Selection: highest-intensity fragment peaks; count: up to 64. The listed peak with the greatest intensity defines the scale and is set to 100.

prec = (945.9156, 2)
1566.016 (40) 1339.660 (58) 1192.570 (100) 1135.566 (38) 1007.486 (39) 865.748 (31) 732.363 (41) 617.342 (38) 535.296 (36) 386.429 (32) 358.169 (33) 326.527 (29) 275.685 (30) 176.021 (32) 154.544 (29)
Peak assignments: 617.34 is y5 | 732.36 is y6 | 1007.49 is y8 | 1135.57 is y9 | 1192.57 is y10 | 1339.66 is y11
Proposed sequence: GDTDYFGQQFDQLSNR, strong
Calculated mass: 1889.8180 Da
Backbone bonds with an ion: 6 of 15
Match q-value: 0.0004
Protein's organism: Mus musculus
Measured neutral mass: 1889.817 Da
Termini: one end was not made by the enzyme

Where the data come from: The biological source of the sample is Mus musculus. Digestion: trypsin. Instrument = Orbitrap Exploris 480; fragmentation = HCD.